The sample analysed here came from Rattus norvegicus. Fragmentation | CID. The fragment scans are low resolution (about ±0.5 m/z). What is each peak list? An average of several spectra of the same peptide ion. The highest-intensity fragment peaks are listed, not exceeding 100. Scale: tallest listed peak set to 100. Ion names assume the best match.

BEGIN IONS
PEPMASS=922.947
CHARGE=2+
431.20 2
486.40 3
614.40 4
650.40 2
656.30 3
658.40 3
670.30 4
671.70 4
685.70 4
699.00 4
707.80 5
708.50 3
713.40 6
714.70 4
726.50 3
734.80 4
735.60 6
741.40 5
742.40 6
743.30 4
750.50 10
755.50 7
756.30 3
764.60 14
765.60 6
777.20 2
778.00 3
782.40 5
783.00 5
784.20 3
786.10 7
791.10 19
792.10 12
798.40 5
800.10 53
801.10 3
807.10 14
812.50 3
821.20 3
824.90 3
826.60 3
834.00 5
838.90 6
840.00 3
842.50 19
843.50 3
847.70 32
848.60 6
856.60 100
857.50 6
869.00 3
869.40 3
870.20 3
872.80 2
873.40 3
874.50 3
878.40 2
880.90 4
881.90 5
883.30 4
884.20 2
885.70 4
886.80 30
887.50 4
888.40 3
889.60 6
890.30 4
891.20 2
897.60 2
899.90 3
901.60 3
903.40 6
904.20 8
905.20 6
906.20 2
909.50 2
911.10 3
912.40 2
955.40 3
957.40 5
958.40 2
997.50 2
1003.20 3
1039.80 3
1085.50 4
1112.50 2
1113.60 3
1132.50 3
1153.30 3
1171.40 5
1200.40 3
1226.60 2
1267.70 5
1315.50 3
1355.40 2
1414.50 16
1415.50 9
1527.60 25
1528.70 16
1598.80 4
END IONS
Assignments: y4 (431.20); y10 (1132.50); b6 (713.40); b7 (842.50); b8 (957.40); b9 (1085.50); b10 (1200.40); b11 (1315.50); b12 (1414.50); b13 (1527.60); b13++ (764.60); b14 (1598.80); b14++ (800.10); b15++ (856.60); b7 isotope (843.50); b8 isotope (958.40); b12 isotope (1415.50); b13 isotope (1528.70)
Top candidate: SRLEQVEDQDDVIALD (99%)
Mods: none
Share of listed intensity explained: 41%